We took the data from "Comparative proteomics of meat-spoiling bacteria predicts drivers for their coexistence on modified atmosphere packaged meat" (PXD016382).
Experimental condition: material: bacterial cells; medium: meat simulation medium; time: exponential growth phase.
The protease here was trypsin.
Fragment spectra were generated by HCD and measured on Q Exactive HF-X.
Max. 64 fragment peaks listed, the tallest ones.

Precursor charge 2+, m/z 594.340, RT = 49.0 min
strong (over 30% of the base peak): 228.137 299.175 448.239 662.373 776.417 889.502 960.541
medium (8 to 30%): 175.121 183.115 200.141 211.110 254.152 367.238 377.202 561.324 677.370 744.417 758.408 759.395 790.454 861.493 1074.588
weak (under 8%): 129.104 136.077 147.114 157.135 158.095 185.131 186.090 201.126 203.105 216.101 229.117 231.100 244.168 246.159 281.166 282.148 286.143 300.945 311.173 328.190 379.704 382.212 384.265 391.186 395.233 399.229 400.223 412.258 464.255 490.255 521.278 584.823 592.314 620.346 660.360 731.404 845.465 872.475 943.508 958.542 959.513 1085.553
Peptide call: LNALNTIAMAR, 0.99
Matched intensity: 76% | Bond coverage: 10 of 10 | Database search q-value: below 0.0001 | Precursor neutral mass: 1186.665 Da | Order not shown by the fragments: none
Fragment annotation: [(776.417, "y7"), (228.137, "b2"), (299.175, "b3"), (960.541, "y9"), (889.502, "y8"), (662.373, "y6"), (448.239, "y4"), (561.324, "y5"), (211.110, "b2-NH3"), (759.395, "y7-NH3"), (1074.588, "y10"), (200.141, "a2"), (175.121, "y1"), (758.408, "y7-H2O"), (377.202, "y3"), (186.090, "internal NA"), (157.135, "internal AL-CO"), (282.148, "b3-NH3"), (246.159, "y2"), (158.095, "y1-NH3"), (185.131, "internal AL"), (281.166, "y5 2+"), (872.475, "y8-NH3"), (384.265, "a4"), (943.508, "y9-NH3"), (412.258, "b4"), (400.223, "internal ALNT"), (379.704, "y7-H2O 2+"), (216.101, "internal NT"), (395.233, "b4-NH3")]
Likely also present: LDVALGVGGYPK, charge 2, m/z 594.84; its peaks: y1 147.114, y2 244.168, b3 328.190, b4 399.229, y4 464.255, y5 521.278, y6 620.346, y7 677.370, y8 790.454, y9 861.493